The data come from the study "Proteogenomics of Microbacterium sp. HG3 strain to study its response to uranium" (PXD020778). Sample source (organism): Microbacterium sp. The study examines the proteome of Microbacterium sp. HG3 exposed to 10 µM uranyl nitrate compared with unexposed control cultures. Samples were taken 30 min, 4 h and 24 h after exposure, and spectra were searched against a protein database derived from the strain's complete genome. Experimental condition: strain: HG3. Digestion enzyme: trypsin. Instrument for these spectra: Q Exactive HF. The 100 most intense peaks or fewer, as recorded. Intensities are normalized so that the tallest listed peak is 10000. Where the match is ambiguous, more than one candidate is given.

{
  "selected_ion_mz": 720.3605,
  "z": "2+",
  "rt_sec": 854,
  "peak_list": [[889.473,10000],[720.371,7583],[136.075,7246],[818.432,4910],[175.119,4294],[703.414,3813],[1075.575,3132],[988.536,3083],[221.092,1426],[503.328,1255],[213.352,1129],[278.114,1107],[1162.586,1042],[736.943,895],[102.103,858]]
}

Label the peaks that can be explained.
175.12 is y1, 503.33 is y4, 703.41 is y6, 818.43 is y7, 889.47 is y8, 988.54 is y9, 1075.58 is y10, 1162.59 is y11, 221.09 is b2, 278.11 is b3, 136.08 is imm Y

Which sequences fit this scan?
YGGSSVADAESIKR (confident)

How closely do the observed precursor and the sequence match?
m/z (calc) = 720.3599; error = +0.9 ppm.